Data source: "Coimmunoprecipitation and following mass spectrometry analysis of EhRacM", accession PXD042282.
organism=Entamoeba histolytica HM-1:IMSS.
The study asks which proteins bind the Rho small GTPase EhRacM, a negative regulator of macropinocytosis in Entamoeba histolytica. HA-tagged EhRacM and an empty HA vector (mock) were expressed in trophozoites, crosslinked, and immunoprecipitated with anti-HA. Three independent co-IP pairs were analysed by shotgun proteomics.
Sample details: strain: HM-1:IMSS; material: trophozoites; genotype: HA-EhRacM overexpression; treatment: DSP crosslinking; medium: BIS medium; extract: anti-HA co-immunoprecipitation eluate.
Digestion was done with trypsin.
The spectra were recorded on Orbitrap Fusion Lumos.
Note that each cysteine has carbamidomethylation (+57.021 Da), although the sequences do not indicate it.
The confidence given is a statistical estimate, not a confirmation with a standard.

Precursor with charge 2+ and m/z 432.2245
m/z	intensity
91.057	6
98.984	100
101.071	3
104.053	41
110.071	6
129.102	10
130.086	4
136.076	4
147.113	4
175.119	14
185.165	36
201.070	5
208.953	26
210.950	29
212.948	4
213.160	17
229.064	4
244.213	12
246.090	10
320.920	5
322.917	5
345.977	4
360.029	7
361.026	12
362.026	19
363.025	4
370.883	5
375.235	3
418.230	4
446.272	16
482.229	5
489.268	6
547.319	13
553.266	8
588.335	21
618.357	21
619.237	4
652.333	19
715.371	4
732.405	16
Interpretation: MNATATVR
Match confidence: 99%
Next best: none
Chemical formula: C34H62N12O12S; Calculated mass: 862.4331 Da; Matched intensity: 27%; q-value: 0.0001; From protein: Pyruvate, phosphate dikinase (PPDK, P37213); Measured neutral mass: 862.434 Da
Peak annotations:
mz,ion
104.053,imm M
175.119,y1
229.064,b2-NH3
246.090,b2
375.235,y3
446.272,y4
547.319,y5
618.357,y6
715.371,y7-NH3
732.405,y7